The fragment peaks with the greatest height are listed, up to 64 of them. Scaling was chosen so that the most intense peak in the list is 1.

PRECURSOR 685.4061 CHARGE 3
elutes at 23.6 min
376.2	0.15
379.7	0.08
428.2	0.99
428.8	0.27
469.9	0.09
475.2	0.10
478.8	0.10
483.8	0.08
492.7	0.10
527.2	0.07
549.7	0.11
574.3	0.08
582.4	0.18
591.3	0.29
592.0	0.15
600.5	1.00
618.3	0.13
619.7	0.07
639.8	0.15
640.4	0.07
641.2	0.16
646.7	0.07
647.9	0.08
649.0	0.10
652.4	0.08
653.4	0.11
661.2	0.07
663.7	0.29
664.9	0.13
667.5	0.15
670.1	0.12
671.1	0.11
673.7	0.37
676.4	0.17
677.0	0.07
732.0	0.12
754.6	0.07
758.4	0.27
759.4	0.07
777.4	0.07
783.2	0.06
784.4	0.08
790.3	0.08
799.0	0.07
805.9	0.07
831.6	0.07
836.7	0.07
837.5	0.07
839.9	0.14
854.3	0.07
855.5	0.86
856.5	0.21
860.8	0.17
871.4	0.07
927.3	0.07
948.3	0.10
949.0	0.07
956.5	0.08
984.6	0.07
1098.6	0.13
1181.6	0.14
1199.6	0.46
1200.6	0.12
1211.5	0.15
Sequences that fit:
1. DK[TMT6plex]TPLSLNTPPGEVK[TMT6plex] (0.99)
Chemical formula: C86[13C]8H158N20[15N]2O28
Calculated mass: 2053.1825 Da
Mass error: +6.8 ppm
Intensity explained: 63%
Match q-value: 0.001
Protein match: Phytase AppA (appA, P07102)
Neutral mass: 2053.196 Da
Residues the ladder does not order: D1-T3, P4-L5, G12-E13
Peak assignments: y1 +K[TMT6plex] at 376.2, y2 +V at 475.2, y4 +GE at 661.2, y5 +P at 758.4, y5^2 at 379.7, y6 +P at 855.5, y6^2 at 428.2, y7 +T at 956.5, y7^2 at 478.8, b3 +DK[TMT6plex]T at 574.3, b5 +PL at 784.4, b6 +S at 871.4, b7 +L at 984.6, b7^2 at 492.7, b8 +N at 1098.6, b8^2 at 549.7, b9 +T at 1199.6, b9^2 at 600.5, b10^2 +P at 649.0, b13^2 +PGE at 790.3, b14^2 +V at 839.9, y7-H2O^2 at 469.9, y12-H2O^2 at 732.0, b4-H2O at 653.4, b6-NH3 at 854.3, b7-H2O^2 at 483.8, b9-H2O at 1181.6, b9-H2O^2 at 591.3, b10-H2O^2 at 639.8, y5+i at 759.4, y6+i at 856.5, b9+i at 1200.6

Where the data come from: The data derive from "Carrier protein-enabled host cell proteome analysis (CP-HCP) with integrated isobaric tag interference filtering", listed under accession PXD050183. The sample derives from Escherichia coli. Sample conditions: strain: DH5-alpha; material: cell lysate digest; medium: LB broth. For digestion, trypsin was used. Peptides were fragmented with CID and the spectra were recorded on Orbitrap Fusion. Expect fragment mass errors of up to 0.5 m/z.